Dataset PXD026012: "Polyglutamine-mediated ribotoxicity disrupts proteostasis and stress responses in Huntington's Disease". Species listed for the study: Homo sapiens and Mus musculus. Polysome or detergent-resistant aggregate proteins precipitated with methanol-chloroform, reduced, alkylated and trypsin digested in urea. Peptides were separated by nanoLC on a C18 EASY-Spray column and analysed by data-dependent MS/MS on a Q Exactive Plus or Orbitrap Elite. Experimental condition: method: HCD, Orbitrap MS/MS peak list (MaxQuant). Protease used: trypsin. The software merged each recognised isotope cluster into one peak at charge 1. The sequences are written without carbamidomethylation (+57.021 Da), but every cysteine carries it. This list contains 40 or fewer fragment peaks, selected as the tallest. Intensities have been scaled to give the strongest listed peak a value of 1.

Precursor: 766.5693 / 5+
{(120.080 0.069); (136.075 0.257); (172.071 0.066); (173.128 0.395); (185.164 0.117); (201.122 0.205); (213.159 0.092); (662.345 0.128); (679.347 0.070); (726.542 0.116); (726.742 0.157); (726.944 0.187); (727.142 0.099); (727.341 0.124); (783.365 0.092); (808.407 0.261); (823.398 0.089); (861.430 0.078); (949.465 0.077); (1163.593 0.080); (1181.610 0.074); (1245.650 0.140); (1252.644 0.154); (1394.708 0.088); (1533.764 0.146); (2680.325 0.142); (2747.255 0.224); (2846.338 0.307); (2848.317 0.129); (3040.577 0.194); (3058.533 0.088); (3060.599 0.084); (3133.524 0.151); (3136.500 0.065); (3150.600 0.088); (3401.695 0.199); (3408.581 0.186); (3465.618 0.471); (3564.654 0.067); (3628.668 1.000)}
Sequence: TVYGGGCSEM(ox)LMAHAVTQLANRTPGKEAVAMESFAK, 30% / TVYGGGCSEMLM(ox)AHAVTQLANRTPGKEAVAMESFAK, 30% / other, 40%
Positional isomers that this scan does not fully resolve.
Neutral mass: 3827.810 Da
Annotated peaks for the first candidate: y34 3628.668; y33 3465.618; a2 173.128; imm Y 136.075; b26 2747.255; b2 201.122; y34(5+) 2nd isotope 726.944; y32 3408.581; y34(5+) isotope 726.742; y34(5+) 726.542; y34(5+) 3rd isotope 727.142; y7 783.365; imm F 120.080; y34-CH4SO 3564.654; int GGG 172.071